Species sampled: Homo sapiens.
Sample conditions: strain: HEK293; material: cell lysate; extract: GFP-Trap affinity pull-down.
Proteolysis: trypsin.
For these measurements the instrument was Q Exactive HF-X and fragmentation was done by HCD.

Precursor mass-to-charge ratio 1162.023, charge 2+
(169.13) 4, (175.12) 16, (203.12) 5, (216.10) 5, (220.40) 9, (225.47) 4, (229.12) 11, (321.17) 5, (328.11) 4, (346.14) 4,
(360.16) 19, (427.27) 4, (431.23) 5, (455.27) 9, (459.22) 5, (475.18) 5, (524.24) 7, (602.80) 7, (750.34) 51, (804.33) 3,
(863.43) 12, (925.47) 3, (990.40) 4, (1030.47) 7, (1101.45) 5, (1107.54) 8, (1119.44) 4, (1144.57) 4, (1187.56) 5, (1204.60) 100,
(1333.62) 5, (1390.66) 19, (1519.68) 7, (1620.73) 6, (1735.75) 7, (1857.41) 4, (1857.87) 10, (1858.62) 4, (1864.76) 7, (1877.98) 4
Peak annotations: {"y1 +R": 175.12, "y4 +SFD": 524.24, "y6 +PE": 750.34, "y7 +L": 863.43, "y9 +PF": 1107.54, "y10 +P": 1204.60, "y10 2+": 602.80, "y11 +E": 1333.62, "y12 +G": 1390.66, "y13 +E": 1519.68, "y14 +T": 1620.73, "y15 +D": 1735.75, "b2 +LD": 229.12, "b3 +M": 360.16, "b4 +V": 459.22, "b7 +EDT": 804.33, "b9 +EG": 990.40, "b10 +E": 1119.44, "y10-NH3": 1187.56, "b10-H2O": 1101.45, "a4": 431.23, "internal DMVE": 475.18}
Candidate: LDMVEDTEGEPPFLPESFDR [almost certain, 99%]
Modifications: none
Formula: C102H151N23O37S
Calculated mass: 2322.0362 Da
Share of listed intensity explained: 77%
Precursor neutral mass: 2322.031 Da
Order taken from the database: L1-D2, P12-F13, P15-E16, S17-D19